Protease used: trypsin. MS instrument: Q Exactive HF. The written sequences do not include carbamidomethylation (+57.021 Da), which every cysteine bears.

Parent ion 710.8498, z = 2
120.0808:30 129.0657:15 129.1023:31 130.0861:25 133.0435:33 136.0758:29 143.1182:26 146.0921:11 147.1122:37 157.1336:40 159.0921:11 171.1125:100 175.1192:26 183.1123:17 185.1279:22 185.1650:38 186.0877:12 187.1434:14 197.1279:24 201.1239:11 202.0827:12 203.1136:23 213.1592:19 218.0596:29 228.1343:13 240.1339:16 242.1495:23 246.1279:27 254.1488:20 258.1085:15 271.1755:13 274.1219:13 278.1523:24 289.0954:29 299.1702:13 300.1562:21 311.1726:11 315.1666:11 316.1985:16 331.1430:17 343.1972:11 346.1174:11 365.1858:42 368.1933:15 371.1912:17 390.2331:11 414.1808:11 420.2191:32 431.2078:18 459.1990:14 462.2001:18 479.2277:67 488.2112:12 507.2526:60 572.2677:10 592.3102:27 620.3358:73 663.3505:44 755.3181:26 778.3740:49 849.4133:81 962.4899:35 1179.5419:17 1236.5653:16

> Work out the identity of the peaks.
| m/z | ion |
|---|---|
| 147.1122 | y1 |
| 278.1523 | y2 |
| 365.1858 | y3 |
| 479.2277 | y4 |
| 592.3102 | y5 |
| 663.3505 | y6 |
| 778.3740 | y7 |
| 849.4133 | y8 |
| 962.4899 | y9 |
| 1179.5419 | y11 |
| 171.1125 | b2 |
| 242.1495 | b3 |
| 299.1702 | b4 |
| 459.1990 | b5 |
| 129.1023 | y1-18 |
| 130.0861 | y1-17 |
| 462.2001 | y4-17 |
| 143.1182 | a2 |
| 271.1755 | a4 |
| 431.2078 | a5 |
| 186.0877 | int. GAG |
| 258.1085 | int. ADA |
| 289.0954 | int. AGC |
| 300.1562 | int. LAD |
| 315.1666 | int. INS |
| 331.1430 | int. GCL |
| 346.1174 | int. GAGC |
| 371.1912 | int. LADA |
| 133.0435 | imm(C(cam)) |

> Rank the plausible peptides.
LGAGCLADAINSMK [near certain]

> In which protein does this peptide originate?
Probable alcohol dehydrogenase (PMI0657, B4ESZ6, Proteus mirabilis), residues 14 to 27.

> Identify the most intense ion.
The peak at m/z 171.1125 is assigned to b2, which represents the first 2 residues (LG), charge 1+.

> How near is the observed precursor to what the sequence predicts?
From the calculated m/z, 710.8498, an error of 0.0 ppm follows.

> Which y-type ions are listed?
y1, y2, y3, y4, y5, y6, y7, y8, y9 and y11.